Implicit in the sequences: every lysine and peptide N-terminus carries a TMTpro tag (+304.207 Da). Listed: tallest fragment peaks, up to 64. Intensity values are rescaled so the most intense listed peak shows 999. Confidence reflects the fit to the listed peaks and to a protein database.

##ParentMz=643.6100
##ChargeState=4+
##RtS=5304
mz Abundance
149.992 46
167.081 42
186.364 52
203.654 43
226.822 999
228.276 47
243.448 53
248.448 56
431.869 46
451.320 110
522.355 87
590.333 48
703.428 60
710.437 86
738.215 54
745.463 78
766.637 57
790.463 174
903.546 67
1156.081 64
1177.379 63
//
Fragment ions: 451.320 is y1 | 522.355 is y2 | 710.437 is y4 | 703.428 is b4 | 790.463 is b5 | 903.546 is b6
Match: ILDGSIVTADMADAAITSAK
Probability correct: 90%
Chemical formula: C99[13C]14H193N23[15N]4O37S | Explained intensity: 25% | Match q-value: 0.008 | Source protein: Cell wall surface anchor family protein (Bd2872, Q6MJA9) | Residues: 352-371 | Residues whose order the peaks leave open: I1-G4, V7-I16, T17-S18

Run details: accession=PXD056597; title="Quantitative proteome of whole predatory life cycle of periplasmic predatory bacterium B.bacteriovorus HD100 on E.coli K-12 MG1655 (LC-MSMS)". Sample organism: Bdellovibrio bacteriovorus HD100. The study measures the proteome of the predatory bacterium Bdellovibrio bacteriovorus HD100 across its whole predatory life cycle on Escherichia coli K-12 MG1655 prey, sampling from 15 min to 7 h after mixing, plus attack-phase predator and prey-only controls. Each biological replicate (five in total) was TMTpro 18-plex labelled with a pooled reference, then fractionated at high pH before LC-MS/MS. Sample details: strain: HD100 and K-12 MG1655; material: cell pellet; genotype: wild type; medium: Ca/HEPES buffer. Digestion protease: trypsin. The mass spectrometer was Orbitrap Fusion Lumos.